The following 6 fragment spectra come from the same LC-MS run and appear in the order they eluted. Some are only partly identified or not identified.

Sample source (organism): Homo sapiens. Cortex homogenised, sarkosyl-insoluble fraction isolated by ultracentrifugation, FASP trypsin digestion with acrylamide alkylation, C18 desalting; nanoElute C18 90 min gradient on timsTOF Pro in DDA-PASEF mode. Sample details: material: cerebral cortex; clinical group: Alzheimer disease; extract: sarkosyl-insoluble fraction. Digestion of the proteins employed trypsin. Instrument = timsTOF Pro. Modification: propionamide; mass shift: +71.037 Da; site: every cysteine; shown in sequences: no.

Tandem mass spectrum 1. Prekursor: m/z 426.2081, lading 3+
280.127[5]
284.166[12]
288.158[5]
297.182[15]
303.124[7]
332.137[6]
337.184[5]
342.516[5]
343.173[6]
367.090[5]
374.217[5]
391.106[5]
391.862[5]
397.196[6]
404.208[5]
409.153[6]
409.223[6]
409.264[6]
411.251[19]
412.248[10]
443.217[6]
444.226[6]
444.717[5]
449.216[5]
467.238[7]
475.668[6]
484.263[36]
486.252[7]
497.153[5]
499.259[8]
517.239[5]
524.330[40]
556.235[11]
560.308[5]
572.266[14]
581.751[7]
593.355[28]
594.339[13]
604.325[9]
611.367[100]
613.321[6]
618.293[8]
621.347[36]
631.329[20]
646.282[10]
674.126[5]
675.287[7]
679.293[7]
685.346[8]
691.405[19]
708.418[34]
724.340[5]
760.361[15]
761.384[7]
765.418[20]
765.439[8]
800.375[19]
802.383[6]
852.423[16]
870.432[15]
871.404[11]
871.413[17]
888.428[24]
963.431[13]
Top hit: TCIQEFTAHR
Match confidence: 0.55
Other contenders: another sequence or form [0.45]
What each peak is:
  444.717 y7^2
  467.238 y4-NH3
  484.263 y4
  517.239 b4
  613.321 y5-H2O
  631.329 y5
  646.282 b5
  760.361 y6
  870.432 y7-H2O
  871.404 y7-NH3
  888.428 y7

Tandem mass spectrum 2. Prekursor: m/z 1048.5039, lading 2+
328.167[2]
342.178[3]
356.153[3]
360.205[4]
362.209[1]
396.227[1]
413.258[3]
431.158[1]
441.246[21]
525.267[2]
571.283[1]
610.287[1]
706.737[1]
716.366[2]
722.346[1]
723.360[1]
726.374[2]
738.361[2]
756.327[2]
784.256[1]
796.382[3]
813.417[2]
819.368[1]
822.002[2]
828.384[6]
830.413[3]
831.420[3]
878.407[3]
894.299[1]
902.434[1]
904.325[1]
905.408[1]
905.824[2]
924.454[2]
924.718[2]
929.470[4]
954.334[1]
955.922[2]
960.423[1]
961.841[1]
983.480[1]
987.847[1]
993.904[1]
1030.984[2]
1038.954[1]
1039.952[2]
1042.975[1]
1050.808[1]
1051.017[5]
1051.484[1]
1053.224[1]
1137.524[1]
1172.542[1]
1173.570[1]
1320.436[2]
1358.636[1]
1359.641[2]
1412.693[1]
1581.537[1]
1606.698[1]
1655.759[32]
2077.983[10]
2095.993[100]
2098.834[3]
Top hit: INNVPAEGENEVNNELANR
Match confidence: 0.90
Other contenders: n/a
Bond coverage: 8 of 18
From protein: CYFIP-related Rac1 interactor B (CYRIB, Q9NUQ9)
What each peak is:
  342.178 b3
  360.205 y3
  441.246 b4
  716.366 y6
  819.368 y15-H2O^2
  828.384 y15^2
  830.413 y7
  924.454 b9
  929.470 y8
  1358.636 y12
  1359.641 y12 13C
  1606.698 b15-NH3
  1655.759 y15
  2095.993 precursor

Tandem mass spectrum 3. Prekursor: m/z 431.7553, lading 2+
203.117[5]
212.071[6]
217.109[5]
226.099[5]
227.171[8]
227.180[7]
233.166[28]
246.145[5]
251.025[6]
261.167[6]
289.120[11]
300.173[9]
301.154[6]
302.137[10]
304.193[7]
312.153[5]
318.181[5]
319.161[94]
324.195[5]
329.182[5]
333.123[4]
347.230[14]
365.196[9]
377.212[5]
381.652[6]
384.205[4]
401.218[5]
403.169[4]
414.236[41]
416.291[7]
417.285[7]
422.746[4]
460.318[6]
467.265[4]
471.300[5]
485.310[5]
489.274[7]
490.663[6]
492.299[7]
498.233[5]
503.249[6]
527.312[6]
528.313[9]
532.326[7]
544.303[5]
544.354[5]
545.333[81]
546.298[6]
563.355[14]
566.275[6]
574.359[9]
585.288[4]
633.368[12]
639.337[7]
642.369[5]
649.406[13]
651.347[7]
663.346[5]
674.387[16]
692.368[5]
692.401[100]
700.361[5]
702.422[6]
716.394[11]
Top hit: unidentified

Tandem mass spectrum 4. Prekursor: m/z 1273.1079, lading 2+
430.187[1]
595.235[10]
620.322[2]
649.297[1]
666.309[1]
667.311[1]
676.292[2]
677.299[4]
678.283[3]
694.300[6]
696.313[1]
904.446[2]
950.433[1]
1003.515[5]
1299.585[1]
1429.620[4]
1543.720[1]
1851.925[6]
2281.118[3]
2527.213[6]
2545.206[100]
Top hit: TYNTDVPLVLMNSFNTDEDTKK
Match confidence: 0.90
Other contenders: n/a
Bond coverage: 8 of 21
From protein: UTP--glucose-1-phosphate uridylyltransferase (UGP2, Q16851)
What each peak is:
  595.235 b5
  620.322 y5
  666.309 a6
  676.292 b6-H2O
  694.300 b6
  904.446 b8
  950.433 y8
  1003.515 b9
  1429.620 y12
  1851.925 y16
  2281.118 y20
  2545.206 precursor

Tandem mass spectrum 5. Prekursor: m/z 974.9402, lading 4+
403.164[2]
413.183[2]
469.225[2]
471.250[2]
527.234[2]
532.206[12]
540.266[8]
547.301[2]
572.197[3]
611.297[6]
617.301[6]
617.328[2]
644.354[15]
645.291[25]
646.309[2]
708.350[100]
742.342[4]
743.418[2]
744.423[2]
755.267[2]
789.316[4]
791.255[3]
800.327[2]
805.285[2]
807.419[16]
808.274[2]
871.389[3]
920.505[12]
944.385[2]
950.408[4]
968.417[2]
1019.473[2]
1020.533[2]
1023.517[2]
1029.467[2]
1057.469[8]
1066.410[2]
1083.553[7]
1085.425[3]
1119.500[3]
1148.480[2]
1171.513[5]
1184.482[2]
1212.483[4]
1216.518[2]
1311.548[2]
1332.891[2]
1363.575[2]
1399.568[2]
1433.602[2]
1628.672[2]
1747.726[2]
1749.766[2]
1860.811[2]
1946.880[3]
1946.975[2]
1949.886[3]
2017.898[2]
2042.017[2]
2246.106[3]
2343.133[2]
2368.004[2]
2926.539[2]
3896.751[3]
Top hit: CVEELPEWNFDGSSTLQSEGSNSDMYLVPAAM(ox)FR
Match confidence: 0.90
Other contenders: n/a
Bond coverage: 15 of 33
From protein: Glutamine synthetase (GLUL, P15104)
What each peak is:
  403.164 b3
  413.183 int(PEW)
  469.225 y3
  532.206 b4
  540.266 y4
  547.301 y5-CH4SO
  611.297 y5
  617.301 a5
  644.354 y6-CH4SO
  645.291 b5
  708.350 y6
  742.342 b6
  743.418 y7-CH4SO
  789.316 int(PEWNFD)
  807.419 y7
  871.389 b7
  920.505 y8
  1029.467 a8
  1057.469 b8
  1083.553 y9
  1171.513 b9
  1433.602 b11
  1747.726 b15-H2O
  1860.811 b16-H2O

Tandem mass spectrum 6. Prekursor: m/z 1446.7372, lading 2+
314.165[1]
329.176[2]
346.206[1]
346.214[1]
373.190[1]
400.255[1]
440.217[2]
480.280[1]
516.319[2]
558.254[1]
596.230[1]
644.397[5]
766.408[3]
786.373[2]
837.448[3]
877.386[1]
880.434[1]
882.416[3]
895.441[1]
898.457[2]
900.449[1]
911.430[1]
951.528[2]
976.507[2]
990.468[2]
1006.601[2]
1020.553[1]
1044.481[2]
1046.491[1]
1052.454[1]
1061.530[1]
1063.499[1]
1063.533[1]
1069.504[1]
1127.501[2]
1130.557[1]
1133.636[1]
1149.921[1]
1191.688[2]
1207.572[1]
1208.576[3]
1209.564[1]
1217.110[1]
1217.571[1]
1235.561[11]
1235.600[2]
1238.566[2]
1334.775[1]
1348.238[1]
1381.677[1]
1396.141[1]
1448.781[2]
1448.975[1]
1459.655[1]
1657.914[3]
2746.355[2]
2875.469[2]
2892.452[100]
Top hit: EAILNDEIYCPPETAVLLASYAVQAK
Match confidence: 0.90
Other contenders: n/a
Bond coverage: 9 of 25
From protein: Radixin (RDX, P35241)
What each peak is:
  329.176 y3-NH3
  346.206 y3
  516.319 y5
  766.408 y7
  837.448 y8
  880.434 b8-H2O
  898.457 b8
  1044.481 b9-NH3
  1061.530 b9
  1207.572 a10
  1217.571 b10-H2O
  1235.561 b10
  1334.775 y13
  1657.914 y16
  2746.355 b25